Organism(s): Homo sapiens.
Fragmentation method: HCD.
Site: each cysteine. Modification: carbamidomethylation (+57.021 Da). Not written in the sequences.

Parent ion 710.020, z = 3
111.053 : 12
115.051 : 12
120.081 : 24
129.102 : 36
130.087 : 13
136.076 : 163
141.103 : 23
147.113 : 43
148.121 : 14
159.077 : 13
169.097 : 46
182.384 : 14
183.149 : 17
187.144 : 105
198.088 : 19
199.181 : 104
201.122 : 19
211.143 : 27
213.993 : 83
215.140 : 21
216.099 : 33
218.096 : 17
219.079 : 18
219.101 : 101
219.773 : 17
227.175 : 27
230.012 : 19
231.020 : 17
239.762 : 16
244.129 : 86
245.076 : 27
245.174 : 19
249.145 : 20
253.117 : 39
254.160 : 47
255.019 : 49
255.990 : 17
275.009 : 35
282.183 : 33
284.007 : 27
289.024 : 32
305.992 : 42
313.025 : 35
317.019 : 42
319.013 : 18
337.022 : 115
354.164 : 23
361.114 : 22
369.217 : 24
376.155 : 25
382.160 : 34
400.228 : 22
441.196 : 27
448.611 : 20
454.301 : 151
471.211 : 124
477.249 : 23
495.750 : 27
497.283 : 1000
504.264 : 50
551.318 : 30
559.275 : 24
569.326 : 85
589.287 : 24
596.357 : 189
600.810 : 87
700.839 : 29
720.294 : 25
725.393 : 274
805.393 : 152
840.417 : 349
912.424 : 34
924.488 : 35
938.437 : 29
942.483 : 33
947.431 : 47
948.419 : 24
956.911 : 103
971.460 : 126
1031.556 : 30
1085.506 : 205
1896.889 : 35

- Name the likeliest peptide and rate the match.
  - APLSTVSANTTNMDEVPRPQ: strong

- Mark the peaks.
  a2: 141.10
int(SA): 159.08
b2: 169.10
int(PL-CO): 183.15
int(NT-H2O): 198.09
int(LS): 201.12
int(PL): 211.14
int(NT): 216.10
y2: 244.13
int(DE): 245.08
y4²⁺: 249.15
int(PR): 254.16
b3: 282.18
int(NMD): 361.11
b4: 369.22
y3: 400.23
int(DEVP): 441.20
y4: 497.28
b6-H2O: 551.32
b6: 569.33
y5: 596.36
y6: 725.39
y7: 840.42
b10-H2O: 924.49
b10: 942.48
y8: 971.46
y9: 1085.51

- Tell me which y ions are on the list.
  y2, y3, y4, y5, y6, y7, y8 and y9.

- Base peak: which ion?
  At m/z 497.283 the ion is y4, which denotes the last 4 residues (PRPQ), charge 1+.